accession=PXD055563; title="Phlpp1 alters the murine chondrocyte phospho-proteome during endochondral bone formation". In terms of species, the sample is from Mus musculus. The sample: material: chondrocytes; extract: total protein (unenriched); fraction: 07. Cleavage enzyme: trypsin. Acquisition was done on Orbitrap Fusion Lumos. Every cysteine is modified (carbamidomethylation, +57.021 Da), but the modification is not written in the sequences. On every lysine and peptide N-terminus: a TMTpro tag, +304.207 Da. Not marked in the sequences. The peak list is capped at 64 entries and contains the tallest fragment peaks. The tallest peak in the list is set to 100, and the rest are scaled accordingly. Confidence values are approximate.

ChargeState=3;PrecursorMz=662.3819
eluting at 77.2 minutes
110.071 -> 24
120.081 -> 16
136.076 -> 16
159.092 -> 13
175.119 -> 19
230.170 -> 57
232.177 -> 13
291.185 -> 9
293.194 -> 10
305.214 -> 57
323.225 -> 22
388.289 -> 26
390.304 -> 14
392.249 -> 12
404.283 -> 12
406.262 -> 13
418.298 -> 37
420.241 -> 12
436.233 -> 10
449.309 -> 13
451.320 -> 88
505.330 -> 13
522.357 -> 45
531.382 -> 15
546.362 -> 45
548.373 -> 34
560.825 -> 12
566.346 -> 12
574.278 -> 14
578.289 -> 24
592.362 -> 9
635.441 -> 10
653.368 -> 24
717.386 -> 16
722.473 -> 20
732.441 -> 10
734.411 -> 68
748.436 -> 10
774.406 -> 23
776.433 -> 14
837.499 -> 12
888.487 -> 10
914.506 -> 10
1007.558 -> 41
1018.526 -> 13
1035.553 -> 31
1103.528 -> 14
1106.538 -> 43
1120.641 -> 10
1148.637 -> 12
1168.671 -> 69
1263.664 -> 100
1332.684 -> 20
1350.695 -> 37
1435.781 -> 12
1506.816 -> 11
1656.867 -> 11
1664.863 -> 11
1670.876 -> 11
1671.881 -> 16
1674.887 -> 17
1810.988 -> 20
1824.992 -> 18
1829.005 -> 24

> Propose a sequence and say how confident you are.
TRGDGPFIDSLAK
How sure: 0.99
Next best: none

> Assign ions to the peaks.
1263.664 [b9], 451.320 [y1], 734.411 [b4], 305.214 [whole tag], 522.357 [y2], 1007.558 [a7], 1350.695 [b10], 1035.553 [b7], 774.406 [b5-NH3], 1332.684 [b10-H2O], 722.473 [y4], 120.081 [imm. F], 717.386 [b4-NH3], 1018.526 [b7-NH3], 505.330 [y2-NH3], 406.262 [b1], 1148.637 [b8], 837.499 [y5], 1120.641 [a8], 888.487 [b6], 635.441 [y3], 436.233 [b6-NH3^2+]